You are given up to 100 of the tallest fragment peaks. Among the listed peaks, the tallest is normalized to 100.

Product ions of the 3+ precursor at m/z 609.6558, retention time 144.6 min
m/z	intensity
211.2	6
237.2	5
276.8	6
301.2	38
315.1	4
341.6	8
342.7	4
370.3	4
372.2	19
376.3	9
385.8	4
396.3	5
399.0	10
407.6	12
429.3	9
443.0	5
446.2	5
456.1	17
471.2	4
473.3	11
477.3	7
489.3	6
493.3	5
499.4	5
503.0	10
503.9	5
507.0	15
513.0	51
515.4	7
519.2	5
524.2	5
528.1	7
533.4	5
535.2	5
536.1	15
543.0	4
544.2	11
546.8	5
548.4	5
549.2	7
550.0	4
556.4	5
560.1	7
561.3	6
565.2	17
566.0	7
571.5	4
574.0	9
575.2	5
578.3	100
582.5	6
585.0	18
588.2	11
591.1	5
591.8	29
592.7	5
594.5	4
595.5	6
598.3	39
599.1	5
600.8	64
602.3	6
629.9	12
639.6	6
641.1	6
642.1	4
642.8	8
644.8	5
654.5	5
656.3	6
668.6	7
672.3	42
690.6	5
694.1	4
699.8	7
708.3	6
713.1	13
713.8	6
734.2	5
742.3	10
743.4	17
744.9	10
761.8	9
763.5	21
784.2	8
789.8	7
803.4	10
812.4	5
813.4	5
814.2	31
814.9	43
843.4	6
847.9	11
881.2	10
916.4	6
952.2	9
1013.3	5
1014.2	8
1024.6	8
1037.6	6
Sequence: (+229.16)-ELSLAAPLMGADQPAN
Conf.: 0.90
Other possibilities: none found
Formula: C76[13C]4H132N19[15N]O26S
Monoisotopic mass: 1825.9447 Da
Precursor mass error: +0.5 ppm
From protein: Cell adhesion protein byn-1 (PAPYR_10882, A0ABQ8U7N8)
Taxon: Paratrimastix pyriformis
Precursor neutral mass: 1825.946 Da
Cleavage: one end was not made by the enzyme
Order not shown by the fragments: E1-A5, G10-A11, P14-A15
Assignments: 301.2 [y3], 429.3 [y4], 513.0 [b8++], 544.2 [y5], 578.3 [b9++], 642.8 [b11++], 672.3 [y7 or b4], 743.4 [b5], 803.4 [y8], 814.2 [b6], 847.9 [b15++], 916.4 [y9], 1024.6 [b8]

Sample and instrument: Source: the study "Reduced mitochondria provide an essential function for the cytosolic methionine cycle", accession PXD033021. Derived from Paratrimastix pyriformis. Recorded for this sample: material: cells; tmt channels: differential centrifugation subcellular fractions (LOPIT). The sample was digested using trypsin. How were the spectra acquired? On Orbitrap Fusion, using CID. Fragment masses are of low resolution, good to about 0.5 m/z.